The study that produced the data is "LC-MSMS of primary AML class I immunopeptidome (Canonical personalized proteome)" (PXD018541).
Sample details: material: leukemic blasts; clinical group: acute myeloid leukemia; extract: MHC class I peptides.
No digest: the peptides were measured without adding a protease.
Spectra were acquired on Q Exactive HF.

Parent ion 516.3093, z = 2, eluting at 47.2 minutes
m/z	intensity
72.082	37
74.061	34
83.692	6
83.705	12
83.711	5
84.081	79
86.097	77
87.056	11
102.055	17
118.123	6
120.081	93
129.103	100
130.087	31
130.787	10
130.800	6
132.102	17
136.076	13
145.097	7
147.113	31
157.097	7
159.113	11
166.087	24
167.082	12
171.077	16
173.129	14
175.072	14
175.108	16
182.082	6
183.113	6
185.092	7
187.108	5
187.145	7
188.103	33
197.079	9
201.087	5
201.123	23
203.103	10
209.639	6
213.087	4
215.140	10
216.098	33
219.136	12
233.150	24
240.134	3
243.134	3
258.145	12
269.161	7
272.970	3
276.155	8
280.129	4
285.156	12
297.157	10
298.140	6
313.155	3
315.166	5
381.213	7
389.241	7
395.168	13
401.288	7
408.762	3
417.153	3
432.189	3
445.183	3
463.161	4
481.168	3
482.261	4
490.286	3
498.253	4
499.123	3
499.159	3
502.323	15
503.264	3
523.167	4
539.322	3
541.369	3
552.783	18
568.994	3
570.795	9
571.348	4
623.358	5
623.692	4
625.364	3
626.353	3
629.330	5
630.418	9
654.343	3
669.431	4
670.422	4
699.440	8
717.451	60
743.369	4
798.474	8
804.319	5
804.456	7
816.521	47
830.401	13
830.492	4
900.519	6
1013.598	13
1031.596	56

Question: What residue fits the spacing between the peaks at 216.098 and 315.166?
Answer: The step is 99.068; valine (V) has residue mass 99.068 and matches it.

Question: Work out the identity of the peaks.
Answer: y1 at 147.113; y2 at 276.155; y3 at 389.241; y4 at 502.323; y5 at 630.418; y6 at 717.451; y7 at 816.521; y7^2 at 408.762; b2 at 216.098; b3 at 315.166; y1-H2O at 129.103; y1-NH3 at 130.087; y2-H2O at 258.145; y6-H2O at 699.440; b3-H2O at 297.157; b3-NH3 at 298.140; b6-H2O at 625.364; b6-NH3 at 626.353; a1 at 87.056; a2 at 188.103; Imm-V at 72.082; Imm-T at 74.061; Imm-K-NH3 at 84.081; Imm-L/I at 86.097; Imm-E at 102.055

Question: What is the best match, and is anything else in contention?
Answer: NTVSKLLEK 99%

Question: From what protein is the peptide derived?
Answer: Caveolae-associated protein 1 (CAVIN1, Q6NZI2), residues 105 to 113 (other genes whose proteins hold it: 1).